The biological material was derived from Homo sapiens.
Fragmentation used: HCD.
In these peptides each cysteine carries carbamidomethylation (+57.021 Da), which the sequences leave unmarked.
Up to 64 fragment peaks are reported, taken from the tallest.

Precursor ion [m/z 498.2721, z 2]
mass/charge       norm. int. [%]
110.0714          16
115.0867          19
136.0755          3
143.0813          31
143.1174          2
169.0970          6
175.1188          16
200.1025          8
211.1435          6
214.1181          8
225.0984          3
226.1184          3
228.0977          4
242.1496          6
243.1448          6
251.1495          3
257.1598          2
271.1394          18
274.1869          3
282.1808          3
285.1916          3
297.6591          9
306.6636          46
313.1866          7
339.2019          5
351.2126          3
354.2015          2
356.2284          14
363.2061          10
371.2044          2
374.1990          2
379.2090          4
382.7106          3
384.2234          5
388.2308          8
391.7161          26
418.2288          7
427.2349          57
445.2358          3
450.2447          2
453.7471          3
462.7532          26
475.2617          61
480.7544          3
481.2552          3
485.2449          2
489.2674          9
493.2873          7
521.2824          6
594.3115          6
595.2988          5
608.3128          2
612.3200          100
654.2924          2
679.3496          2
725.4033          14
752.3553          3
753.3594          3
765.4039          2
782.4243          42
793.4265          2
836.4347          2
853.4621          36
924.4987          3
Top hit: AAAGLHSNVR
Confidence in the match: 99%
Mods: none
Elemental formula: C41H70N16O13
Calculated monoisotopic mass: 994.5308 Da
Error: -1.2 ppm
Matched intensity: 91%
Protein: Anaphase-promoting complex subunit 7 (ANAPC7, Q9UJX3)
Order not shown by the fragments: none
Annotated peaks: immonium H at 110.0714, a2 at 115.0867, b2 at 143.0813, y1 at 175.1188, int AAG at 200.1025, b3 at 214.1181, int HS at 225.0984, int AGL at 242.1496, a4 at 243.1448, int LH at 251.1495, y2-NH3 at 257.1598, b4 at 271.1394, y2 at 274.1869, y5-H2O++ at 297.6591, y5++ at 306.6636, int AAGL at 313.1866, y6-H2O++ at 354.2015, a5 at 356.2284, y6++ at 363.2061, y3-NH3 at 371.2044, int AGLH at 379.2090, y7-H2O++ at 382.7106, b5 at 384.2234, y3 at 388.2308, y7++ at 391.7161, y8-H2O++ at 418.2288, y8++ at 427.2349, y9-H2O++ at 453.7471, y9++ at 462.7532, y4 at 475.2617, precursor-H2O++ at 489.2674, a6 at 493.2873, b6 at 521.2824, y5-H2O at 594.3115, y5-NH3 at 595.2988, b7 at 608.3128, y5 at 612.3200, y6 at 725.4033, y7-NH3 at 765.4039, y7 at 782.4243, y8-NH3 at 836.4347, y8 at 853.4621, y9 at 924.4987